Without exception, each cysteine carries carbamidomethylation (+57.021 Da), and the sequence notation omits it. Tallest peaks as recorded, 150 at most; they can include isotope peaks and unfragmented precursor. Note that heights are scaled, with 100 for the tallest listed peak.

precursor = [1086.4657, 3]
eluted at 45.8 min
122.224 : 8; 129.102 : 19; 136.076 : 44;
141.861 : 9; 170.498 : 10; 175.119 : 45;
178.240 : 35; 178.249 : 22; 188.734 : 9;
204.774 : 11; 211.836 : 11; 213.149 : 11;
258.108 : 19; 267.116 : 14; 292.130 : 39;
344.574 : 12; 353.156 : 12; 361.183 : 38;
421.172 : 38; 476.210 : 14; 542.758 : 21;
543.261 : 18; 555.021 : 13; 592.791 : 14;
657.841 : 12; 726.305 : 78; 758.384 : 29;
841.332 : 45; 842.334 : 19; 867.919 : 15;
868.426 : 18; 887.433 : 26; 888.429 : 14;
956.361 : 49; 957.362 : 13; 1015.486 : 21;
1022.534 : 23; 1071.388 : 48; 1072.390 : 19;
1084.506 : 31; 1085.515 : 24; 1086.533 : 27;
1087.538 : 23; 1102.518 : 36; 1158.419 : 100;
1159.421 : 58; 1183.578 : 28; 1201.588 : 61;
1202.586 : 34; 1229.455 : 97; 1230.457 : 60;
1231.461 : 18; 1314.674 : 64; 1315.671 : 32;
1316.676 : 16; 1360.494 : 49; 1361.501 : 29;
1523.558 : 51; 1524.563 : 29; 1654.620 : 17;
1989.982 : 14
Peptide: KLCDQIEQSVIYQEYMASDDDSYDADR
P(correct): 99%
Modifications: only the fixed ones; Elemental formula: C136H205N35O54S2; Calculated monoisotopic mass: 3256.3813 Da
Fragment assignments: y10 (1158.419) | y11 (1229.455) | y6 (726.305) | b11 (1314.674) | b10 (1201.588) | y11 13C (1230.457) | y10 13C (1159.421) | y13 (1523.558) | y12 (1360.494) | y8 (956.361) | y9 (1071.388) | y1 (175.119) | y7 (841.332) | imm. Y (136.076) | int YQ (292.130) | y3 (361.183) | y7(2+) (421.172) | b9 (1102.518) | b10 13C (1202.586) | b11 13C (1315.671) | b9-18 (1084.506) | y12 13C (1361.501) | y13 13C (1524.563) | b6 (758.384) | b10-18 (1183.578) | b7 (887.433) | b9-18 13C (1085.515) | b8 (1015.486) | b9-18(2+) (542.758) | y7 13C (842.334) | int EQ (258.108) | y9 13C (1072.390) | b9-18(2+) 13C (543.261) | b14(2+) 13C (868.426) | y11 13C2 (1231.461) | b11 13C2 (1316.676) | b14(2+) (867.919) | y4 (476.210) | b7 13C (888.429) | y8 13C (957.362) | b11(2+) (657.841)

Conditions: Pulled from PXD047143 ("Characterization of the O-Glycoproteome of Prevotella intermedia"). The sample was sourced from Prevotella intermedia ATCC 25611 = DSM 20706. Cells lysed and fractionated; SDS-PAGE into 12 gel segments, in-gel trypsin digestion; Dionex UHPLC with Orbitrap Fusion Lumos, FAIMS, HCD/CID/ETD/EThcD. Sample conditions: strain: ATCC 25611. Cleaved with trypsin. Instrument = Orbitrap Fusion Lumos; fragmentation = HCD.